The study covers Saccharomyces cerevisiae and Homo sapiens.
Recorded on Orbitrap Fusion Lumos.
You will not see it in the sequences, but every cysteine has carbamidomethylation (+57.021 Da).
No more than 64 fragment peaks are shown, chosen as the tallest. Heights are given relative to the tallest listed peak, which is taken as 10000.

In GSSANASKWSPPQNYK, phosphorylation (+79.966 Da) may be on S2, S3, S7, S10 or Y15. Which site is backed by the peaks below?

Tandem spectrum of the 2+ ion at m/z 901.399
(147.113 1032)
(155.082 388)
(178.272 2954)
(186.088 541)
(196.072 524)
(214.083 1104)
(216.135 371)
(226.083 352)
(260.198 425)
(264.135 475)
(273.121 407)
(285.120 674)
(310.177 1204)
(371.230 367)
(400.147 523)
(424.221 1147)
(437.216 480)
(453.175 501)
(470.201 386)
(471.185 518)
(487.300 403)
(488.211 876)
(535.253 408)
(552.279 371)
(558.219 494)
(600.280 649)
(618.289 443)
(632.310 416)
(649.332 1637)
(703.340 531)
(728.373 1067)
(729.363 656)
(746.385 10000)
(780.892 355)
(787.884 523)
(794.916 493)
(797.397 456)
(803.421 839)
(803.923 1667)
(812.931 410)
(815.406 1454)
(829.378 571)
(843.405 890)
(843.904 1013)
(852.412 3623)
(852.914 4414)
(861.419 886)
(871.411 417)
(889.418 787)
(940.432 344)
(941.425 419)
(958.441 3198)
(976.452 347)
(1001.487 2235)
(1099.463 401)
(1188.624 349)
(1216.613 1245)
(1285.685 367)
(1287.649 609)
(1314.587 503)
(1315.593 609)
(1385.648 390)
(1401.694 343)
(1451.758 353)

A modification at S10 accounts for b(8) at 703.340, b(9) at 889.418 and y(8) at 1099.463, whereas one at S7 does not. Agreement with y(2) at 310.177, y(5) at 649.332 and y(6) at 746.385 is found for S10 but not for Y15. Ion(s) b(6) at 488.211, b(8) at 703.340 and b(9) at 889.418: match for S10, no match for S3. The site is S10: GSSANASKWS(ph)PPQNYK.

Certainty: 0.99
Matched peaks:
* 147.113 = y(1)
* 186.088 = internal AN
* 214.083 = b(3)-H2O
* 216.135 = internal SK
* 273.121 = internal SAN
* 285.120 = b(4)-H2O
* 310.177 = y(2)
* 400.147 = b(5)-NH3
* 424.221 = y(3)
* 437.216 = internal PPQN
* 470.201 = b(6)-H2O
* 471.185 = b(6)-NH3
* 488.211 = b(6)
* 535.253 = y(4)-NH3
* 552.279 = y(4)
* 558.219 = b(7)-NH3
* 600.280 = internal PPQNY
* 632.310 = y(5)-NH3
* 649.332 = y(5)
* 703.340 = b(8)
* 729.363 = y(6)-NH3
* 746.385 = y(6)
* 815.406 = y(7)-H3PO4
* 829.378 = y(14)^2
* 852.412 = precursor-H3PO4^2
* 852.914 = precursor-H3PO4^2 M+1
* 861.419 = a(9)
* 871.411 = b(9)-H2O
* 889.418 = b(9)
* 958.441 = b(10)-H3PO4
* 1001.487 = y(8)-H3PO4
* 1099.463 = y(8)
* 1216.613 = y(10)-H3PO4
* 1287.649 = y(11)-H3PO4
* 1314.587 = y(10)
* 1315.593 = y(10) M+1
* 1401.694 = y(12)-H3PO4